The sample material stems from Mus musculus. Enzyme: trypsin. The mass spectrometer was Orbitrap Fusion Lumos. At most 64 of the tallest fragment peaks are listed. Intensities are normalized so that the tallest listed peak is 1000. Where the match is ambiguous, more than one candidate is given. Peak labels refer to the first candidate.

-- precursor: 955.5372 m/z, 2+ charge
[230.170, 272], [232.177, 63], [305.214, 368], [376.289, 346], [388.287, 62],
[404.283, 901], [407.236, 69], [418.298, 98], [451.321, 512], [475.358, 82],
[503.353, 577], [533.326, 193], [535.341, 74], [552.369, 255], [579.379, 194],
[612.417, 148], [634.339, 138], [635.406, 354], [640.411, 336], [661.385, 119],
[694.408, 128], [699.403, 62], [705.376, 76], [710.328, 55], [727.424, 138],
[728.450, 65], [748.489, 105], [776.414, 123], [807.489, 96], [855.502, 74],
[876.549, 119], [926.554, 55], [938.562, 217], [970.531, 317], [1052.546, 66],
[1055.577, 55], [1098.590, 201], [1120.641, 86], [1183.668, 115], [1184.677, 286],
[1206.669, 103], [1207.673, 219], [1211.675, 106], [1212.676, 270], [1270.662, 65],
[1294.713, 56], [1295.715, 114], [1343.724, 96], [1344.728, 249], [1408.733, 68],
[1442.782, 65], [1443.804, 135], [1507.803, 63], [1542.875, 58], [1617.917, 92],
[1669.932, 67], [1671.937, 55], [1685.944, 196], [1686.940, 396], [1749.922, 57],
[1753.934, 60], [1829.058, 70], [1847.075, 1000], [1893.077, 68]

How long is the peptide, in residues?
Residue count: 11.

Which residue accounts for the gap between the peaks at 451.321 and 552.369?
gap=101.048; residue=threonine (T); residue mass=101.048

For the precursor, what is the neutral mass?
By the relation M = (m/z − 1.00728) × 2, M is 1909.060 Da.

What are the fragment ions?
451.321 y1, 552.369 y2, 699.403 y3, 1055.577 y6, 1270.662 y8, 404.283 b1, 503.353 b2, 640.411 b3, 855.502 b5, 970.531 b6, 1098.590 b7, 1211.675 b8, 535.341 y2-NH3, 635.406 y3-CH4SO, 748.489 y4-CH4SO, 876.549 y5-CH4SO, 1206.669 y8-CH4SO, 1343.724 y9-CH4SO, 1294.713 b9-CH4SO, 376.289 a1, 475.358 a2, 612.417 a3, 305.214 intact tag

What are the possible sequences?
{"(+304.21)-VVHSQDQIM(+15.99)TK(+304.21)": 0.99}

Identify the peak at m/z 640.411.
At m/z 640.411 the ion is b3, which denotes the first 3 residues (VVH), charge 1+.

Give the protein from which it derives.
Glycine N-acyltransferase (Glyat, Q91XE0), residues 246 to 256.

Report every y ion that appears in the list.
y1, y2, y3, y6 and y8.